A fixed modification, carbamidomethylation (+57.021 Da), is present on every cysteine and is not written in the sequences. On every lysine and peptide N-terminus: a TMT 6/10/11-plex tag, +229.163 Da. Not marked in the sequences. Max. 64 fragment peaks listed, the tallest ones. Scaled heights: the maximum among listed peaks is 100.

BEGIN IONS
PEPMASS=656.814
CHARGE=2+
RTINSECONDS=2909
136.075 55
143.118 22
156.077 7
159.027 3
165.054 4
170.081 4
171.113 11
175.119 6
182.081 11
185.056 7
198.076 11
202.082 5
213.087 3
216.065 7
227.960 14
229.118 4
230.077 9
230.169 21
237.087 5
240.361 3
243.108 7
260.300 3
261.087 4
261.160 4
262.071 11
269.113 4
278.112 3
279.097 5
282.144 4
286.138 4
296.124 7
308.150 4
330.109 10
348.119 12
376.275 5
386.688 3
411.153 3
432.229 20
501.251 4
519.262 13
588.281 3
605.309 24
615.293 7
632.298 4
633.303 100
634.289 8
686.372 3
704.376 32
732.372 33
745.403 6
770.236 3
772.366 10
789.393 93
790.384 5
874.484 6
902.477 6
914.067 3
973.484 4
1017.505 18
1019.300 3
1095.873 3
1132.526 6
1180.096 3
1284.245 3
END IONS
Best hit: SDSNVGIDNY (prob. 0.99)
Calculated monoisotopic mass: 1311.6146 Da | Explained intensity: 72% | Neutral mass: 1311.613 Da | Cleavage: one end was not made by the enzyme | Residues the ladder does not order: S1-D2
Peaks accounted for:
y1+: 182.081
y2+: 296.124
y3+: 411.153
b2+: 432.229
b3+: 519.262
b4+: 633.303
b5+: 732.372
b6+: 789.393
b7+: 902.477
b8+: 1017.505
y2-H2O+: 278.112
y2-NH3+: 279.097
b3-H2O+: 501.251
b4-H2O+: 615.293
b6-NH3+: 772.366
a4+: 605.309
a5+: 704.376
a7+: 874.484
int(GI-CO): 143.118
int(GI): 171.113
int(SN): 202.082
int(ID): 229.118
int(DN): 230.077
int(GID): 286.138
immonium Y: 136.075
intact tag: 230.169

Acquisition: The specimen is from Drosophila melanogaster. The sample: material: embryos; time: 18-24 h after egg laying; extract: anti-HA immunoprecipitation; mixed conditions: BRWD3-HA IP and Oregon-R control IP, 3 replicates each. Digestion enzyme: trypsin. The peptide ions were fragmented by HCD; the mass spectrometer was Orbitrap Fusion.